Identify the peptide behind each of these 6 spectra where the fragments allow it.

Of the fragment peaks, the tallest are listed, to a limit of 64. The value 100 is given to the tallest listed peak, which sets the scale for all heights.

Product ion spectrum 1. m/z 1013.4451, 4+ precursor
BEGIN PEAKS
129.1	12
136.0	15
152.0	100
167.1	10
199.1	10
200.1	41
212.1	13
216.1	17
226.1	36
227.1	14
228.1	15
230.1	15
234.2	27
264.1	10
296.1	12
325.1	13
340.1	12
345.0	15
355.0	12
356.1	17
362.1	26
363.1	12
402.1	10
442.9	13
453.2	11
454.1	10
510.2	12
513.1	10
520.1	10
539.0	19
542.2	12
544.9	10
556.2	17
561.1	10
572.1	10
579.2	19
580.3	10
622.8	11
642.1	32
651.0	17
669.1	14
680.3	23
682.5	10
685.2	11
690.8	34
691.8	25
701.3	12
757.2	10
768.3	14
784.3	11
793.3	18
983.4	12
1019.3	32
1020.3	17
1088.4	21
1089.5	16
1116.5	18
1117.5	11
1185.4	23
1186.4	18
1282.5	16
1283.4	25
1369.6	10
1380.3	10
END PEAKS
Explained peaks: none
Potential peptides: no reliable match

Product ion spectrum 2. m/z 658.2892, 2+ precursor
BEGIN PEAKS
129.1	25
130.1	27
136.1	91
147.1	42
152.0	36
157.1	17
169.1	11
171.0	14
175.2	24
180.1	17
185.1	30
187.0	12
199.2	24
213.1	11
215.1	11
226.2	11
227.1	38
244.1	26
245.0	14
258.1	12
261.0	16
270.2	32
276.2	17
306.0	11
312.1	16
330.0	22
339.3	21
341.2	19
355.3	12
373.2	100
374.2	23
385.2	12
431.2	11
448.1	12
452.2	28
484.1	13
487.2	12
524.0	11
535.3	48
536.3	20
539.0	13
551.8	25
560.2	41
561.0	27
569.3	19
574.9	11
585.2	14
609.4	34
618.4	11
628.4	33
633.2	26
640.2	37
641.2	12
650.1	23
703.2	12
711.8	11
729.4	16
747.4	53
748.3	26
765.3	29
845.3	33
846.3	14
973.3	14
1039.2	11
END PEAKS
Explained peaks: 129.1 -> a1 or y1-H2O, 147.1 -> y1, 258.1 -> y2-H2O, 270.2 -> b2, 276.2 -> y2, 339.3 -> b3-H3PO4, 373.2 -> y3, 374.2 -> y3 isotope, 452.2 -> b4-H3PO4, 585.2 -> y5, 609.4 -> p-H3PO4^2+, 633.2 -> b5-H3PO4, 845.3 -> b7-H3PO4, 846.3 -> b7-H3PO4 isotope
Potential peptides:
* RLS[Phospho]LT[Phospho]PDPEK [secure, 99%]

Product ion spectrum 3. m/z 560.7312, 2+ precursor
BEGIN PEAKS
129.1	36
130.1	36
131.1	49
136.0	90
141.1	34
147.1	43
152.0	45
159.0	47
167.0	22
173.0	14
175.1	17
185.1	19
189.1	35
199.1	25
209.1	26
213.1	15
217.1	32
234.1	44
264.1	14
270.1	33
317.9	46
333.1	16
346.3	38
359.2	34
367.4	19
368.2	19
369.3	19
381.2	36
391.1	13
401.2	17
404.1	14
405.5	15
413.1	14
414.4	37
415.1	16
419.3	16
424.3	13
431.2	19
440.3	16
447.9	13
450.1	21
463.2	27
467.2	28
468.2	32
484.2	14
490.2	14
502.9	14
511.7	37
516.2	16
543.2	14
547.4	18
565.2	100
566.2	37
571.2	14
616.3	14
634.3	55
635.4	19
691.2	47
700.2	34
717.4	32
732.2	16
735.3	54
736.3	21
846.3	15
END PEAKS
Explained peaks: 129.1 -> y1-H2O, 131.1 -> a2, 141.1 -> b2-H2O, 147.1 -> y1, 159.0 -> b2, 234.1 -> y2, 270.1 -> b3-H2O, 317.9 -> y6-H3PO4^2+, 368.2 -> y7-H3PO4^2+, 381.2 -> y3, 468.2 -> y4, 511.7 -> p-H3PO4^2+, 565.2 -> y5, 566.2 -> y5 isotope, 634.3 -> y6-H3PO4, 635.4 -> y6-H3PO4 isotope, 732.2 -> y6, 735.3 -> y7-H3PO4, 736.3 -> y7-H3PO4 isotope
Potential peptides:
* ASETS[Phospho]PSFSK [secure, 98%]

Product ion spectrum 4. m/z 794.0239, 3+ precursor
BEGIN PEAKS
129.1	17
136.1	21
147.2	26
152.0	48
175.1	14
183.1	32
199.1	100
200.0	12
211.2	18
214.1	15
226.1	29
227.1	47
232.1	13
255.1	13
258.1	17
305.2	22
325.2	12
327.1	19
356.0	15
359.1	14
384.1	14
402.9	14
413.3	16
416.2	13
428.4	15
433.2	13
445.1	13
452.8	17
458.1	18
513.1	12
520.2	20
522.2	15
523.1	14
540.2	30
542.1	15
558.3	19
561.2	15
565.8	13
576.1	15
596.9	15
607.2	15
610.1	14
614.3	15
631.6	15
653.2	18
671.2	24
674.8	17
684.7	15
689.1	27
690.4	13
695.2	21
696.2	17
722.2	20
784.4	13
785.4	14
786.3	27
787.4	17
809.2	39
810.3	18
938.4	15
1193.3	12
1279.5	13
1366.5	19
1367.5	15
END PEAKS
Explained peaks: none
Potential peptides: not identified

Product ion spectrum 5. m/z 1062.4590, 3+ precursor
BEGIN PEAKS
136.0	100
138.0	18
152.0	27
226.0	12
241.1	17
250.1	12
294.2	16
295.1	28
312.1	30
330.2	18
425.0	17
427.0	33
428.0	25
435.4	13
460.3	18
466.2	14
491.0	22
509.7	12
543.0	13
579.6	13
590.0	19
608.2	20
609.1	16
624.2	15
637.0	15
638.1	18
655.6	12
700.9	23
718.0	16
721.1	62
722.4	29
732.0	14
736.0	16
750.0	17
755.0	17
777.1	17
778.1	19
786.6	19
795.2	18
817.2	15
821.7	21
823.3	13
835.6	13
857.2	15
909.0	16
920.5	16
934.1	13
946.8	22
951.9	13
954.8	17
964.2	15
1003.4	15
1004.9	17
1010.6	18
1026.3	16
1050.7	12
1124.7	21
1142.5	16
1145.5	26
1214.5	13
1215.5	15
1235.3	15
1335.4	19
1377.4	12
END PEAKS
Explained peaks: none
Potential peptides: no confident match

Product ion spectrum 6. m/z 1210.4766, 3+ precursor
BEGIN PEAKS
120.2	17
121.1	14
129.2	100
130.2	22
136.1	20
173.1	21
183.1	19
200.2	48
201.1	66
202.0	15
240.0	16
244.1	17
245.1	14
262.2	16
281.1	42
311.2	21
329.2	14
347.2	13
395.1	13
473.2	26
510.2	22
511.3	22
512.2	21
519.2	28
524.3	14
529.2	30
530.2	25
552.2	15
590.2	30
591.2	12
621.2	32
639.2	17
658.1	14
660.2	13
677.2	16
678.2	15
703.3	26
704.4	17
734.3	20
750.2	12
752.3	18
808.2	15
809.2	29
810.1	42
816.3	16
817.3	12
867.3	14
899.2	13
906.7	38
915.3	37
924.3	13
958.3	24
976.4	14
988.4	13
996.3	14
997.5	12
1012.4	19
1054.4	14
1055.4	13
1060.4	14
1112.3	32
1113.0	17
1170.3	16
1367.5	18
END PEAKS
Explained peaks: none
Potential peptides: none found

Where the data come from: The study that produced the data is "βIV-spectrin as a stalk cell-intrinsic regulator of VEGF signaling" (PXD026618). The sample material stems from Mus musculus. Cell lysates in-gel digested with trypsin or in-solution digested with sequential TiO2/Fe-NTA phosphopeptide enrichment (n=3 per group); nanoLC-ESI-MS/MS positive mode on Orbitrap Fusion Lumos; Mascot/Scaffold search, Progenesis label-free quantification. Instrument used: Orbitrap Fusion Lumos. Fragment tolerance: 0.5 m/z.